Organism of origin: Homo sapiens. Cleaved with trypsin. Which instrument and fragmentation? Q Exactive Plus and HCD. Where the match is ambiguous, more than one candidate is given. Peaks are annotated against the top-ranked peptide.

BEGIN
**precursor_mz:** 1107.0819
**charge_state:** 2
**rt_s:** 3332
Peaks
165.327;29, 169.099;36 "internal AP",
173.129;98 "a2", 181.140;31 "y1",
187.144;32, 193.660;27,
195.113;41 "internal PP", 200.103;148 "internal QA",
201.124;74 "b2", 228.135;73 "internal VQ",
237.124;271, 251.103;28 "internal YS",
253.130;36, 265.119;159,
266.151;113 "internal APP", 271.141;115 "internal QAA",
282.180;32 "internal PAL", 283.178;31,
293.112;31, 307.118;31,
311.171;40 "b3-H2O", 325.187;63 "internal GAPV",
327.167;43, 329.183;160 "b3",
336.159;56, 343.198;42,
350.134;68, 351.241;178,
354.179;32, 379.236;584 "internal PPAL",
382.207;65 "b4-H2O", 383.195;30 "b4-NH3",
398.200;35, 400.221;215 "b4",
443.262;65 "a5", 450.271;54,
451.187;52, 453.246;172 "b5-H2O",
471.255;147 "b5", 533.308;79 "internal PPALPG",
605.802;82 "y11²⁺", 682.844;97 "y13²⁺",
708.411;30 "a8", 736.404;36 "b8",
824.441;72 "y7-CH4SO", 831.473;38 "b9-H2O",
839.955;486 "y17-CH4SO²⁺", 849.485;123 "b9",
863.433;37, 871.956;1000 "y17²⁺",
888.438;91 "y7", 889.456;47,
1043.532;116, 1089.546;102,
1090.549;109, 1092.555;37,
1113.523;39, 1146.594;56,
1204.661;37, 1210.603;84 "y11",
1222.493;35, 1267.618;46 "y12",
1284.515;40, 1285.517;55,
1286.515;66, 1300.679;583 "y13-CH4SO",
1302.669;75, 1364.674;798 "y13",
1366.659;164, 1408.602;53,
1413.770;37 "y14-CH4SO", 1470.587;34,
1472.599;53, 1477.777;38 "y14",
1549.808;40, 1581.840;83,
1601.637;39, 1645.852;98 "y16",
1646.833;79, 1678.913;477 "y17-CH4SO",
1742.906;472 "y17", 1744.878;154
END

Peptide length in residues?
Length: 22 residues.

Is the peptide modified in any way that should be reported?
Yes. To be listed: oxidation on M19 and a heavy SILAC label on R22.

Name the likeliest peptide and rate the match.
TVQAAPPALPGPPGAPVNM[+15.9949]YSR[+6.0201], 99%

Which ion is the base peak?
m/z 871.956 is labelled y17²⁺, which refers to the last 17 residues (PPALPGPPGAPVNMYSR), charge 2+.

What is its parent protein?
Protein transport protein Sec16A (SEC16A, O15027), residues 2163 to 2184.